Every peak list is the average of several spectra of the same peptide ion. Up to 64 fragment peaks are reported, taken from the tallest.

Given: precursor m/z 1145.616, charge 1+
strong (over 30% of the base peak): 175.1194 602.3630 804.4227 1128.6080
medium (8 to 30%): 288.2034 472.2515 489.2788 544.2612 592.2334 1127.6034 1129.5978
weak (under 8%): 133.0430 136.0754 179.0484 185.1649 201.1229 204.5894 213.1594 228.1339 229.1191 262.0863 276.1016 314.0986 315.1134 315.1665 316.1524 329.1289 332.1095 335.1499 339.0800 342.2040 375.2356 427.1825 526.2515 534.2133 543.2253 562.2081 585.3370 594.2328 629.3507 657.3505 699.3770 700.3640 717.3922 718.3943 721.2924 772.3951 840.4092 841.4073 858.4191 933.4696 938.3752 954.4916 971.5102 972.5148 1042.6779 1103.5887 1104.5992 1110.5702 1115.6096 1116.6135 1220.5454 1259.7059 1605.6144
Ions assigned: 175.12 (y_1+ +R), 288.20 (y_2+ +I), 375.24 (y_3+ +S), 489.28 (y_4+ +N), 602.36 (y_5+ +I), 717.39 (y_6+ +D), 804.42 (y_7+ +S), 933.47 (y_8+ +E), 213.16 (b_2+ +LV), 342.20 (b_3+ +E), 544.26 (b_5+ +SD), 657.35 (b_6+ +I), 858.42 (b_8+ +NS), 971.51 (b_9+ +I), 585.34 (y_5-NH3+), 699.38 (y_6-H2O+), 700.36 (y_6-NH3+), 526.25 (b_5-H2O+), 840.41 (b_8-H2O+), 841.41 (b_8-NH3+), 954.49 (b_9-NH3+), 185.16 (a_2+), 629.35 (a_6+), 1127.60 (precursor-H2O+), 1128.61 (precursor-NH3+), 201.12 (int(SI)), 228.13 (int(IN)), 229.12 (int(VE)), 314.10 (int(ESD-H2O)), 315.17 (int(INS)), 316.15 (int(VES)), 332.11 (int(ESD)), 1129.60 (precursor-NH3+ 13C)
Sequence: LVESDINSIR
Probability correct: 0.50
Alternatives: LVESDINSLR (prob. 0.50)
I/L variants: identical fragment masses.

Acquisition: The biological material was derived from Homo sapiens. Precursors were fragmented using HCD.